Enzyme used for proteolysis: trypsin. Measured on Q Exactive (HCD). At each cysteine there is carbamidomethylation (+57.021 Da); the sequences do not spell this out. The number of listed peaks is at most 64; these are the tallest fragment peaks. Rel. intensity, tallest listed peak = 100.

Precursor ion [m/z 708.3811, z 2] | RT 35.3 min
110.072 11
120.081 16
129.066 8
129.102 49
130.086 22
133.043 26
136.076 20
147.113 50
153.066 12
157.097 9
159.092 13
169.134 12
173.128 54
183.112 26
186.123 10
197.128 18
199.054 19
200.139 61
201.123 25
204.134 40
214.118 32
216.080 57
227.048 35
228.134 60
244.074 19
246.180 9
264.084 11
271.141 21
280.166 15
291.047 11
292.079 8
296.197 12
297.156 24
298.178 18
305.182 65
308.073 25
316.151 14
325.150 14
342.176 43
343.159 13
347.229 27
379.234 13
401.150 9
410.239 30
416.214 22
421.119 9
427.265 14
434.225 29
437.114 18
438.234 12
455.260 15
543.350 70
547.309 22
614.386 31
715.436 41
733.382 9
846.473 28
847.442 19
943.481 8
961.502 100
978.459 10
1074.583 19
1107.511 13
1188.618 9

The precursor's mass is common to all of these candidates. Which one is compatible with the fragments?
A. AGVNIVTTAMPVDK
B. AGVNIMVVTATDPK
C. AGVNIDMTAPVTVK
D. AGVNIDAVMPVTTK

Select C (AGVNIDMTAPVTVK).

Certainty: confident, 99%
Ion assignments: 129.066 (b2+); 129.102 (y1-H2O+); 130.086 (y1-NH3+); 147.113 (y1+); 200.139 (a3+); 228.134 (b3+); 246.180 (y2+); 271.141 (internal GVN); 280.166 (internal PVT-H2O); 298.178 (internal PVT); 325.150 (b4-NH3+); 342.176 (b4+); 343.159 (internal NID); 347.229 (y3+); 427.265 (a5+); 438.234 (b5-NH3+); 455.260 (b5+); 543.350 (y5+); 614.386 (y6+); 715.436 (y7+); 846.473 (y8+); 961.502 (y9+); 1074.583 (y10+); 1188.618 (y11+)